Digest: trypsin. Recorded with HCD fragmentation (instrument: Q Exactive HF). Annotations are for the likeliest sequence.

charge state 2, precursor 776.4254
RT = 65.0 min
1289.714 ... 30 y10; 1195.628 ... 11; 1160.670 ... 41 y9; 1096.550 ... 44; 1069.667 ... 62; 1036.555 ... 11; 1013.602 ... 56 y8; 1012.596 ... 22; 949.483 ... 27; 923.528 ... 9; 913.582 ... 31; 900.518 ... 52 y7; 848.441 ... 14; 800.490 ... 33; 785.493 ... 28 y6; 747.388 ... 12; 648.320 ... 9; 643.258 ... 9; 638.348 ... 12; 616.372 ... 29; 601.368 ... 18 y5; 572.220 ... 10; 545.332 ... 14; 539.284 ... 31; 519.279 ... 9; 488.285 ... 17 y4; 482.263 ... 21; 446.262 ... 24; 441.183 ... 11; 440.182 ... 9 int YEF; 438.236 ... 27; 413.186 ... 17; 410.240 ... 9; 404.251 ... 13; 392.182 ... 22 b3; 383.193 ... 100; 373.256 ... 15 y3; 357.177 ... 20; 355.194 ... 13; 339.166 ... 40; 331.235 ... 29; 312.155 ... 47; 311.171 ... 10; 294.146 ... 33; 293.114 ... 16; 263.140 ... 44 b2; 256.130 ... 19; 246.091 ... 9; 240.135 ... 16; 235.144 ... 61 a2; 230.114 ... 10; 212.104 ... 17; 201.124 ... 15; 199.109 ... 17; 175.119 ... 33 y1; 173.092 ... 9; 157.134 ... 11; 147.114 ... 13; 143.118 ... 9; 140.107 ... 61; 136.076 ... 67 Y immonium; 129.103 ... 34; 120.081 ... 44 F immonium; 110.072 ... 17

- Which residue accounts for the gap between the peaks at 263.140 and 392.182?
  The gap amounts to 129.042; the matching residue is glutamate (E) at residue mass 129.043.

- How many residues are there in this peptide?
  Number of residues: 12.

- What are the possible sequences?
  #1 VYEFLDK(+56.03)LDVVR: high, 90%

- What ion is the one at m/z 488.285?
  The annotation at m/z 488.285 is y4, which stands for the last 4 residues (DVVR), charge 1+.

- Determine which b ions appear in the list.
  b2 and b3.